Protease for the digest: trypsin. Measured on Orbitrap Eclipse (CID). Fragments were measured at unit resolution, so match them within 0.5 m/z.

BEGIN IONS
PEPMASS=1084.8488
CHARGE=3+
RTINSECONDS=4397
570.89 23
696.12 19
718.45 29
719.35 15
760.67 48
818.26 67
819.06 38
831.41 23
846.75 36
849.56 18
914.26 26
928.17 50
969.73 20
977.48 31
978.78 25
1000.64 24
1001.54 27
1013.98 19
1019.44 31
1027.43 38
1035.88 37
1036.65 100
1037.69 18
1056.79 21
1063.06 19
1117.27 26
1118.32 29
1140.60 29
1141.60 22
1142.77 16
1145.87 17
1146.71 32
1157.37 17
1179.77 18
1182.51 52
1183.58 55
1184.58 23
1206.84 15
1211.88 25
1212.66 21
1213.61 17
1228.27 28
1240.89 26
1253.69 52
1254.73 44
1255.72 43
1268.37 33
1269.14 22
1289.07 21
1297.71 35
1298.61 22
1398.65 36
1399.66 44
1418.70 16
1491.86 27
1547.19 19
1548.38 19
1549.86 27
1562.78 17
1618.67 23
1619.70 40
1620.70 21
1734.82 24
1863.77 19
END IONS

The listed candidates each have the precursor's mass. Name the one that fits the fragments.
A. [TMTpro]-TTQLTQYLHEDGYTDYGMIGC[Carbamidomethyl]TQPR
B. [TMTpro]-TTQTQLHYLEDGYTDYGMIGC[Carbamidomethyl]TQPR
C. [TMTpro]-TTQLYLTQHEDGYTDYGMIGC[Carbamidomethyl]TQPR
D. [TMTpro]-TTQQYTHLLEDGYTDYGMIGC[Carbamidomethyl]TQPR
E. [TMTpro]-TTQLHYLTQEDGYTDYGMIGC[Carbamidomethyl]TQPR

A. The matched b and y ions number 24 for A, 19 for B, 20 for C, 19 for D and 19 for E.

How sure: near certain, 99%
Peak annotations:
718.45,y6
831.41,y7
1019.44,y9
1182.51,y10
1297.71,y11
1398.65,y12
1618.67,y14
1000.64,y17^2
1056.79,y18^2
849.56,b5
977.48,b6
1140.60,b7
570.89,b7^2
1253.69,b8
696.12,b9^2
760.67,b10^2
818.26,b11^2
846.75,b12^2
928.17,b13^2
978.78,b14^2
1035.88,b15^2
1145.87,b17^2
1211.88,b18^2
1268.37,b19^2
1001.54,y9-H2O
719.35,y6 M+1
1141.60,b7 M+1
1254.73,b8 M+1
1298.61,y11 M+1